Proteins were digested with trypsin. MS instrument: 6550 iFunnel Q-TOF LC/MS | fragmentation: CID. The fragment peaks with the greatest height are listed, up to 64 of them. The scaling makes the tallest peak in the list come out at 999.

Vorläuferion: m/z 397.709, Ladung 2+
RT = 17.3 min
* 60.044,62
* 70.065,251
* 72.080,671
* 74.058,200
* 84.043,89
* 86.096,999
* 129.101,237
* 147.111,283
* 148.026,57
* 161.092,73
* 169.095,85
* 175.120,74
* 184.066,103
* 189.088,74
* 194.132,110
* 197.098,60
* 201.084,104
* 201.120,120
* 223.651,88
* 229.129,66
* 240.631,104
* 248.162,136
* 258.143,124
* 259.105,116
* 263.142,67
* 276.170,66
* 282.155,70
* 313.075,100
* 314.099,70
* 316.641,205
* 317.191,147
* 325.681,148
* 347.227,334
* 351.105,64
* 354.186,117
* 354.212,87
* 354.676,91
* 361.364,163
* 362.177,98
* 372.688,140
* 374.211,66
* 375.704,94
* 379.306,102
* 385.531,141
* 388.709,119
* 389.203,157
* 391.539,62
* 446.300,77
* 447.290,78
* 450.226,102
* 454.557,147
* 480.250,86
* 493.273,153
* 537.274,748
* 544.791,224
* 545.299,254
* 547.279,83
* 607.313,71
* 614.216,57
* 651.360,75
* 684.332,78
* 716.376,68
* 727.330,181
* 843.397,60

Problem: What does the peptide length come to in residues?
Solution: It has 8 residues.

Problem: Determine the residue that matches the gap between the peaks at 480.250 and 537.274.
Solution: The spacing of 57.024 matches glycine (G), whose residue mass is 57.021.

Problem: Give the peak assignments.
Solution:
60.04 → a1
86.10 → immonium L/I
175.12 → y1
229.13 → y2-NH3
240.63 → y4^2+
258.14 → b3
317.19 → y3
325.68 → y6^2+
354.19 → y7^2+
388.71 → precursor-H2O^2+
389.20 → precursor-NH3^2+
480.25 → y4
537.27 → y5

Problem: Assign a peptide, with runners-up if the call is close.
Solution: SGIGYAAR
Confidence: high, 90%

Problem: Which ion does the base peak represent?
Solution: That peak, m/z 86.096, is immonium L/I: the immonium ion of leucine or isoleucine.

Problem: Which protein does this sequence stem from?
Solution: Mitochondrial import receptor subunit TOM40-1-like protein (L484_021734, W9RWE4, Morus notabilis), residues 191 to 198.

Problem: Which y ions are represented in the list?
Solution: y1, y3, y4, y5, y6 and y7.

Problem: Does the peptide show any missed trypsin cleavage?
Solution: No missed sites.